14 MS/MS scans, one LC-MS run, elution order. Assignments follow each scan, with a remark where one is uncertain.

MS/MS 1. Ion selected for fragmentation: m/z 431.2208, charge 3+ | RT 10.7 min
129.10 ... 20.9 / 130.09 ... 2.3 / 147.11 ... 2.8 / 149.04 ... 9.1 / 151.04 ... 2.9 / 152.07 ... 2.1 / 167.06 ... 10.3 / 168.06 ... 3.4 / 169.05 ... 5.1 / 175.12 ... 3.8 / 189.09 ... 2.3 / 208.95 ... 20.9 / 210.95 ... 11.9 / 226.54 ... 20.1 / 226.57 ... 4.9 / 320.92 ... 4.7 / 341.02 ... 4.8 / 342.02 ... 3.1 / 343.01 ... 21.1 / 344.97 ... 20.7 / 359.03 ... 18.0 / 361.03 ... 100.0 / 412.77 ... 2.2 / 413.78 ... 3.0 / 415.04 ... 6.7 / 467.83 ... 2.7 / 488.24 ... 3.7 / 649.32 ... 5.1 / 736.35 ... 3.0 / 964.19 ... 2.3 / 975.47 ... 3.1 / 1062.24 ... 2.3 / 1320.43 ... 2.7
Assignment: STKPAASGDDSKK
Match probability: 90%
Protein: Histone H2B (FOMPIDRAFT_1029428, S8EBT4); Position in protein: 33-45; Precursor neutral mass: 1290.641 Da; Residues the ladder does not order: S1-T2, P4-A6, G8-K12
Peaks accounted for: 129.10: y1-H2O, 130.09: y1-NH3, 147.11: y1, 189.09: b2, 488.24: y10++, 649.32: y6, 736.35: y7, 975.47: y10

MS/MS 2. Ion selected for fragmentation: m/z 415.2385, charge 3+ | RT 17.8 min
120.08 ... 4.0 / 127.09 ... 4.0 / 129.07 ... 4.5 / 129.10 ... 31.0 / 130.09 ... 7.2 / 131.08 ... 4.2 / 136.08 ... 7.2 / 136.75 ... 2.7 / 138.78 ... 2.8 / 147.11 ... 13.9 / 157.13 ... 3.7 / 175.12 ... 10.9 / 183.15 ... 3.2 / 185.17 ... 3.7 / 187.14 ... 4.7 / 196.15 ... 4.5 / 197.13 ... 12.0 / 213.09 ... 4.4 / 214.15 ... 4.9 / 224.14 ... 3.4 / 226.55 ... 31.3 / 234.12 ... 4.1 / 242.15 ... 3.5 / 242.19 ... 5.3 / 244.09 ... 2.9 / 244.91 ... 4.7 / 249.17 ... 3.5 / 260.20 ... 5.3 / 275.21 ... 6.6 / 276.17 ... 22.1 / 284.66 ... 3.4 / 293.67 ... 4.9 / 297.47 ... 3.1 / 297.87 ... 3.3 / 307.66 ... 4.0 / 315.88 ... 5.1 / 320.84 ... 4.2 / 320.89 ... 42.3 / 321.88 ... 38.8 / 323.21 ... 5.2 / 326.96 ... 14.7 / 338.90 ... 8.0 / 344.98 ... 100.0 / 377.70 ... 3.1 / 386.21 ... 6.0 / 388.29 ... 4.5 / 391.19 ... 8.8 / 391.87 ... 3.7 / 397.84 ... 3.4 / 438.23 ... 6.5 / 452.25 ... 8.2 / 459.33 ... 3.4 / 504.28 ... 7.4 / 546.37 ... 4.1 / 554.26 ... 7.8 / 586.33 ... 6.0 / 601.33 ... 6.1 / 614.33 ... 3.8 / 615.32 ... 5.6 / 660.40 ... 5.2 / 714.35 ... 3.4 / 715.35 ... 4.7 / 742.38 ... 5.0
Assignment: QLVDQNSALKK
Match probability: 90%
Precursor neutral mass: 1242.694 Da; Residues the ladder does not order: Q1-L2, D4-Q5
Peaks accounted for: 129.10: y1-H2O, 130.09: y1-NH3, 147.11: y1, 214.15: a2, 224.14: b2-H2O, 242.15: b2, 275.21: y2, 323.21: b3-H2O, 388.29: y3, 438.23: b4-H2O, 452.25: y8++, 459.33: y4, 546.37: y5, 660.40: y6

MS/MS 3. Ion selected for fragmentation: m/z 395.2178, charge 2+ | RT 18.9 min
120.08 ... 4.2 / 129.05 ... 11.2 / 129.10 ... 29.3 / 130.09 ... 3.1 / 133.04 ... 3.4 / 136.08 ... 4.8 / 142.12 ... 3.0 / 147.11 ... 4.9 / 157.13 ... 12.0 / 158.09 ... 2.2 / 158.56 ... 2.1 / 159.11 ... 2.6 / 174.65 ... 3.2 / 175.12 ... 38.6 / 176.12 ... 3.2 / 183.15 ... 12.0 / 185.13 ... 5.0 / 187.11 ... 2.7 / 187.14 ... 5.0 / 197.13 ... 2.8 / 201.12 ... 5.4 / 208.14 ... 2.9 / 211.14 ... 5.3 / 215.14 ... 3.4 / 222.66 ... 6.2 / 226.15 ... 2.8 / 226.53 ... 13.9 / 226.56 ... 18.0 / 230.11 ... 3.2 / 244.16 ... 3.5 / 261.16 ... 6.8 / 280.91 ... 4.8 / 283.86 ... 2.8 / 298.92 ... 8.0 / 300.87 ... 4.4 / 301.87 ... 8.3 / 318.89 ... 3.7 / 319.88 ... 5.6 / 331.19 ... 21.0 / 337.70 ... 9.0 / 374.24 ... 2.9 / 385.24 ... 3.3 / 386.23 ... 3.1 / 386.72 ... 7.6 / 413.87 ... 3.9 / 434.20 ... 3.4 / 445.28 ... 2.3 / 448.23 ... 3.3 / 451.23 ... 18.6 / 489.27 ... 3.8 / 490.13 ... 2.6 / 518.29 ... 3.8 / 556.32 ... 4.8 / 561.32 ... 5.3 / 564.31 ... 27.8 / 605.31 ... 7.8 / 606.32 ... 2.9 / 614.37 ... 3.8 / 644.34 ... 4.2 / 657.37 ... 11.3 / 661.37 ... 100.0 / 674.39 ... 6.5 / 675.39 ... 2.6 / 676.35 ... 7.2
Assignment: LAC(cam)ALGGK
Match probability: 90%
Precursor neutral mass: 788.421 Da; Residues the ladder does not order: none
Peaks accounted for: 129.10: y1-H2O, 130.09: y1-NH3, 133.04: immonium C(cam), 147.11: y1, 157.13: a2, 185.13: b2, 187.11: y2-NH3, 261.16: y3, 374.24: y4, 445.28: y5, 605.31: y6, 676.35: y7

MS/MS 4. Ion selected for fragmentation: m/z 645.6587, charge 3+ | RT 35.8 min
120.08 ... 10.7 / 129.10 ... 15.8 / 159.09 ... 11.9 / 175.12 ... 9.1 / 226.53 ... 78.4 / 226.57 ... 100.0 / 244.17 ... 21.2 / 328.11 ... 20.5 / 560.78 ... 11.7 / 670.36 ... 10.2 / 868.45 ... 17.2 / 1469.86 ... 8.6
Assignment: DPDVLFKDHPTASGPNPK
Match probability: 90%
Protein: HD domain-containing protein (FOMPIDRAFT_1128019, S8DXC3); Position in protein: 17-34; Precursor neutral mass: 1933.954 Da; Residues the ladder does not order: D1-D3, V4-K7, D8-H9, P10-T11, A12-N16, P17-K18
Peaks accounted for: 120.08: immonium F, 129.10: y1-H2O, 244.17: y2, 328.11: b3, 560.78: y11++, 670.36: y7, 868.45: y9

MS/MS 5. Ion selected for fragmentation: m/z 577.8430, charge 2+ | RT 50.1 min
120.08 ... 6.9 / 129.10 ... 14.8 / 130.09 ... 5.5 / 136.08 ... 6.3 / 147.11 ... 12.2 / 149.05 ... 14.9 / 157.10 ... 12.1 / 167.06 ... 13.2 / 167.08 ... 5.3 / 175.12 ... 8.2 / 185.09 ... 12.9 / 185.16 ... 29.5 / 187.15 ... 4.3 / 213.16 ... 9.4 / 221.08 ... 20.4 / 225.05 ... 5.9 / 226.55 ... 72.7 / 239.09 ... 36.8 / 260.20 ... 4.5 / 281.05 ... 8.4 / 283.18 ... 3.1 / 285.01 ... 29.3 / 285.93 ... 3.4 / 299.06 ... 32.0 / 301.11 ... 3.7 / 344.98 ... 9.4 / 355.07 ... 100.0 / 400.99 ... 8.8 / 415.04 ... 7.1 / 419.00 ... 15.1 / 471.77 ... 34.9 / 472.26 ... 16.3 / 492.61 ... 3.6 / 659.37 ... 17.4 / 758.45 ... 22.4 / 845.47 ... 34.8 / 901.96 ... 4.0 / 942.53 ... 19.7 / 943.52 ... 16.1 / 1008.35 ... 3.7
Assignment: VLPSVGNEVLK
Match probability: 99%
Protein: Prohibitin (FOMPIDRAFT_1021898, S8EGB5); Position in protein: 115-125; Precursor neutral mass: 1153.671 Da; Residues the ladder does not order: V1-L2, G6-V9
Peaks accounted for: 129.10: y1-H2O, 130.09: y1-NH3, 147.11: y1, 185.16: a2, 213.16: b2, 260.20: y2, 471.77: y9++, 659.37: y6, 758.45: y7, 845.47: y8, 942.53: y9

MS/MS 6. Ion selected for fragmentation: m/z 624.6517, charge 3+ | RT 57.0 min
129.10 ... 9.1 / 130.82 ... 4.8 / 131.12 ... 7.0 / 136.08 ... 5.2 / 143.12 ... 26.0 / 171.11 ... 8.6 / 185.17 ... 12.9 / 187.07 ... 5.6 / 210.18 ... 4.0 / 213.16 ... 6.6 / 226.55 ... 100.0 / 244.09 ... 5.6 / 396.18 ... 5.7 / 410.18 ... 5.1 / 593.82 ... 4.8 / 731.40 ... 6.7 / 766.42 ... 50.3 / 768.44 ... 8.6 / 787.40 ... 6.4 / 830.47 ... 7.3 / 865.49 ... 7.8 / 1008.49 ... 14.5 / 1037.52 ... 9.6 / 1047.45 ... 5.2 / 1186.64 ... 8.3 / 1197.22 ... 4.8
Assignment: GLQGGEGSPSHVPTFVFR
Match probability: 90%
Protein: tRNA ligase (FOMPIDRAFT_1111366, S8ESC6); Position in protein: 727-744; Precursor neutral mass: 1870.933 Da; Residues the ladder does not order: G1-L2, G4-S8, P9-H11, P13-R18
Peaks accounted for: 143.12: a2, 171.11: b2, 244.09: internal GGE, 593.82: y10++, 766.42: y6, 787.40: y15++, 865.49: y7, 1186.64: y10

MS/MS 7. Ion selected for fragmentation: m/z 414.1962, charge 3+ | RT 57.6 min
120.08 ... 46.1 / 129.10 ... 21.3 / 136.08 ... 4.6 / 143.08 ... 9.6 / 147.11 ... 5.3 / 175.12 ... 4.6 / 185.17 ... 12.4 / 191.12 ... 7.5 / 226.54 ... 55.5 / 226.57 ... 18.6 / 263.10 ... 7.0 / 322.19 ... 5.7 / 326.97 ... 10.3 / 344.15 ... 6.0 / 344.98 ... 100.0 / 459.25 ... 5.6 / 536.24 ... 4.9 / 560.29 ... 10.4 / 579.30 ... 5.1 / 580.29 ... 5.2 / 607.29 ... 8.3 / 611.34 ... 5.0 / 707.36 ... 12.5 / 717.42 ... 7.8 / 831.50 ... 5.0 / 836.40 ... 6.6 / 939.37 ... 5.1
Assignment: AAFDEFTHFR
Match probability: 99%
Protein: Aldehyde dehydrogenase (FOMPIDRAFT_62497, S8DP25); Position in protein: 427-436; Precursor neutral mass: 1239.567 Da; Residues the ladder does not order: F3-D4
Peaks accounted for: 120.08: immonium F, 143.08: b2, 175.12: y1, 322.19: y2, 459.25: y3, 560.29: y4, 707.36: y5, 836.40: y6

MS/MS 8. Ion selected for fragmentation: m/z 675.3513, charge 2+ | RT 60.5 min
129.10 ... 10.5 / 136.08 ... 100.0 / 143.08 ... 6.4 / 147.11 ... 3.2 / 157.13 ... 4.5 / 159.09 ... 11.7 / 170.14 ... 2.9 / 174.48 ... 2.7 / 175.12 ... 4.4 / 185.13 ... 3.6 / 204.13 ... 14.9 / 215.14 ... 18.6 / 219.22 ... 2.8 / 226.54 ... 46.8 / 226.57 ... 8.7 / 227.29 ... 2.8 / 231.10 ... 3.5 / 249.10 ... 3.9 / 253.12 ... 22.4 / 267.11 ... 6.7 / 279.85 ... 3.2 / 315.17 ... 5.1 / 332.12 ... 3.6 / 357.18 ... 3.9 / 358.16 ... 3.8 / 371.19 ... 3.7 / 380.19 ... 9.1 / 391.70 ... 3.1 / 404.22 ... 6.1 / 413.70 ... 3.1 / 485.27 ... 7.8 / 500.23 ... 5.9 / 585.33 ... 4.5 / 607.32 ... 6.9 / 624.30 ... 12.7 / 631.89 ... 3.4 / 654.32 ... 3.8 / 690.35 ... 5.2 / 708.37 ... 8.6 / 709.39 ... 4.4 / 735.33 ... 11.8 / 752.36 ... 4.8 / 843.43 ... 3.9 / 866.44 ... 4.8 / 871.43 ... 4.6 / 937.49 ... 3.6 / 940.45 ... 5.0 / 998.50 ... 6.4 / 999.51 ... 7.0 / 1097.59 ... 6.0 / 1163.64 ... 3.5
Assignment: AAIDELKAEGVYA
Match probability: 90%
Protein: FAD/NAD-binding domain-containing protein (FOMPIDRAFT_151478, S8FJK7); Position in protein: 418-430; Precursor neutral mass: 1348.688 Da; Residues the ladder does not order: I3-D4, L6-G10, Y12-A13
Peaks accounted for: 136.08: immonium Y, 143.08: b2, 253.12: y2, 357.18: internal AEGV, 358.16: internal IDE, 371.19: b4, 500.23: b5, 998.50: b10, 1097.59: b11
Another precursor seems to contribute: EHILNTYSEAIQGYAEGK, charge 3, m/z 675.00; its peaks: 147.11: y1, 204.13: y2, 267.11: b2, 380.19: b3, 404.22: y4, 607.32: b5, 624.30: y6, 708.37: b6, 752.36: y7, 871.43: b7

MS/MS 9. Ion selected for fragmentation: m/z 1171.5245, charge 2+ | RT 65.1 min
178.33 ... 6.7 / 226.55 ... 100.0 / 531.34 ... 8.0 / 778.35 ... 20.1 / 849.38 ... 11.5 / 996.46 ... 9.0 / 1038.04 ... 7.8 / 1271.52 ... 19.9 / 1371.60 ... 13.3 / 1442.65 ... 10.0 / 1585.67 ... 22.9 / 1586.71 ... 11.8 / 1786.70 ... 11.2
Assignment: VTINEAEGSAVC(cam)DFAGTGC(cam)EVR
Match probability: 60%
Precursor neutral mass: 2341.034 Da
Peaks accounted for: 778.35: y7, 996.46: y9, 1271.52: y11, 1585.67: y15

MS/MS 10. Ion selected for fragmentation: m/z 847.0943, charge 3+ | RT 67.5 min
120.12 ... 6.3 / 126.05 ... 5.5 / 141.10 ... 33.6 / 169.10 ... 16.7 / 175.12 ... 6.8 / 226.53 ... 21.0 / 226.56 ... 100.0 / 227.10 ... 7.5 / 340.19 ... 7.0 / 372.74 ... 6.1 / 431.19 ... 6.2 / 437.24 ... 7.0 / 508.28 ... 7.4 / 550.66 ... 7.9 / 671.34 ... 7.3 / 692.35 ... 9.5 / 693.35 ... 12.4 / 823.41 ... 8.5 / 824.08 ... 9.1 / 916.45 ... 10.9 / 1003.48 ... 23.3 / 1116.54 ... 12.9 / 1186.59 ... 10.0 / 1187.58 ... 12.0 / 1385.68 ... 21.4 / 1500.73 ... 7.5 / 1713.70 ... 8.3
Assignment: APPELYALGQNPTAISSHAFNANR
Match probability: 90%
Protein: Actin-related protein 2/3 complex subunit (FOMPIDRAFT_126100, S8EIM7); Position in protein: 2-25; Precursor neutral mass: 2538.261 Da; Residues the ladder does not order: A1-P2, P3-L5, A7-N11, P12-T13, S17-H18, A19-N23
Peaks accounted for: 141.10: a2, 169.10: b2, 175.12: y1, 227.10: internal PE, 340.19: internal PEL, 437.24: internal PPEL, 508.28: b5, 671.34: b6, 692.35: y6, 693.35: y13++, 916.45: y8, 1003.48: y9, 1116.54: y10, 1187.58: y11, 1385.68: y13

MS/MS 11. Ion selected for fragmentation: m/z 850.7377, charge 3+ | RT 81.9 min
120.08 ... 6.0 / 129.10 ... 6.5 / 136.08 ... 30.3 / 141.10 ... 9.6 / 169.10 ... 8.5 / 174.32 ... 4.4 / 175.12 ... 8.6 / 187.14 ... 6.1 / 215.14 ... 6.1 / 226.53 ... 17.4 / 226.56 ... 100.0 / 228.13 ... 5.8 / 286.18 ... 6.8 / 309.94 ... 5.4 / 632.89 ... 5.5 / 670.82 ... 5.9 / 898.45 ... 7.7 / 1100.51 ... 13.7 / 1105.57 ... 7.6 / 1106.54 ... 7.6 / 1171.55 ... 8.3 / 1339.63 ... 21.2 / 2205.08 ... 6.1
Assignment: C(cam)GFKEIEIAYPAASDTDFNFVR
Match probability: 60%
Precursor neutral mass: 2549.191 Da
Peaks accounted for: 120.08: immonium F, 136.08: immonium Y, 175.12: y1, 898.45: y7, 1100.51: y9, 1171.55: y10, 1339.63: y12

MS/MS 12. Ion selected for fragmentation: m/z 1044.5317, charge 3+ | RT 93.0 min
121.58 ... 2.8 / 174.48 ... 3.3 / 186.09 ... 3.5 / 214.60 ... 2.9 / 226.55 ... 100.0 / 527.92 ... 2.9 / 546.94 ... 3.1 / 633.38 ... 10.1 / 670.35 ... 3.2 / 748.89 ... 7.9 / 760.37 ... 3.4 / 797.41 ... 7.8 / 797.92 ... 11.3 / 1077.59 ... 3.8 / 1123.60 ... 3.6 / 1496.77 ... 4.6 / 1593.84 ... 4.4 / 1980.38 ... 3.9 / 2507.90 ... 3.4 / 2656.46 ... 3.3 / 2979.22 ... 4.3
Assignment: SGSGPEAHQIVAVASFPPPTDVPDIWTLSR
Match probability: 60%
Precursor neutral mass: 3130.573 Da
Peaks accounted for: 748.89: y13++, 797.41: y14++, 797.92: y14++ isotope, 1496.77: y13, 1593.84: y14

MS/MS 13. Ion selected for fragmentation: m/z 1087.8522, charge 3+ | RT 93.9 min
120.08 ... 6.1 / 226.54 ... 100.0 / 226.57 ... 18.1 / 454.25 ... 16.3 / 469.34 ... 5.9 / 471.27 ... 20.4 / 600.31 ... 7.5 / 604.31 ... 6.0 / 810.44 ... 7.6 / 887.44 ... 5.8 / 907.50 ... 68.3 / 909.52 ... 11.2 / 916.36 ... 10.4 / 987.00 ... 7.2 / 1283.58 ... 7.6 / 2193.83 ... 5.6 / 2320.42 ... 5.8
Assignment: FISANAPPYEEGDQLALYMEDPPIEPAQR
Match probability: 60%
Precursor neutral mass: 3260.535 Da
Peaks accounted for: 120.08: immonium F, 454.25: y8++, 471.27: y4, 600.31: y5, 604.31: b6, 810.44: y7, 907.50: y8

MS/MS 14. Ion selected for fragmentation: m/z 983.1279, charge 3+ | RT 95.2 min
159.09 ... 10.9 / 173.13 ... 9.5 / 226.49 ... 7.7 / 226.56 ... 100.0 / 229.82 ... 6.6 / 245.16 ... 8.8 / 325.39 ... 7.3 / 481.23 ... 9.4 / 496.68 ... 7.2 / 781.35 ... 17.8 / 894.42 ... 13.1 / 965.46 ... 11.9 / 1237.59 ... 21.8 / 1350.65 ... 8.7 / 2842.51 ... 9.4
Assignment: TVEFQWYSAEEGGLLGSQAIAQDYER
Match probability: 60%
Precursor neutral mass: 2946.362 Da
Peaks accounted for: 159.09: immonium W, 173.13: a2, 894.42: y7, 965.46: y8, 1350.65: y12

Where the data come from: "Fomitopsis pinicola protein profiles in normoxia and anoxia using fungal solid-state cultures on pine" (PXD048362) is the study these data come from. This one is from Fomitopsis pinicola. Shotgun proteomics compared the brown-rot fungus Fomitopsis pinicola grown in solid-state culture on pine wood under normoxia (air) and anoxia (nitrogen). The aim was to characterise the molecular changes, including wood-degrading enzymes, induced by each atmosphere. Protease: trypsin. MS/MS acquired on Orbitrap Exploris 480.